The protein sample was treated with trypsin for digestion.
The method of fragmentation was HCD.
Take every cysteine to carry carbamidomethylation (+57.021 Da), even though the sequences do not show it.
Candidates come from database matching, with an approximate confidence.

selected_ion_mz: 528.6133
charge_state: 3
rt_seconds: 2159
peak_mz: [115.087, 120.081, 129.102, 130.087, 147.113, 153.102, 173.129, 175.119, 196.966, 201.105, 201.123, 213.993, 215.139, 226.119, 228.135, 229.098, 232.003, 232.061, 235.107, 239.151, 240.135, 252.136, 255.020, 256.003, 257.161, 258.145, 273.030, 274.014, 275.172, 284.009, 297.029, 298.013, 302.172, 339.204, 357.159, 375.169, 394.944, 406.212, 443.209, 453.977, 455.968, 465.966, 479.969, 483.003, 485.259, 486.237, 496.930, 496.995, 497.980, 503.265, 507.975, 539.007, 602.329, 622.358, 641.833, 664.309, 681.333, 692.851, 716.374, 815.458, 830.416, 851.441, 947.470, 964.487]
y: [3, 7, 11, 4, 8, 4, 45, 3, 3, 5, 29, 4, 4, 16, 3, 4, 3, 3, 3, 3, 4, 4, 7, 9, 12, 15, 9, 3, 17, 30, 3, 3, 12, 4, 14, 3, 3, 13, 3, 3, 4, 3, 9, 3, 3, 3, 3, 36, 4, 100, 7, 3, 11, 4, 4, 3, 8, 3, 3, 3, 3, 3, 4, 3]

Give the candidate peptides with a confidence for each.
1. SLTPQLNNNVPMQK | confident, 99%

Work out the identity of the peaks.
129.10 = y1-H2O; 130.09 = y1-NH3; 147.11 = y1; 173.13 = a2; 201.12 = b2; 215.14 = internal LT; 226.12 = internal PQ; 228.14 = internal LN; 252.14 = y4(2+); 257.16 = y2-H2O; 258.15 = y2-NH3; 275.17 = y2; 302.17 = b3; 339.20 = internal PQL; 357.16 = internal PMQ; 406.21 = y3; 486.24 = y4-NH3; 503.27 = y4; 602.33 = y5; 622.36 = b6-H2O; 641.83 = y11(2+); 681.33 = internal PQLNNN; 716.37 = y6; 830.42 = y7; 964.49 = b9-H2O

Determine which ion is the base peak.
You are looking at y4 at m/z 503.265, which corresponds to the last 4 residues (PMQK), charge 1+.

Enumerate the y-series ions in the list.
y1, y2, y3, y4, y5, y6, y7 and y11.

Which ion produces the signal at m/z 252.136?
The annotation at m/z 252.136 is y4(2+), which stands for the last 4 residues (PMQK), charge 2+.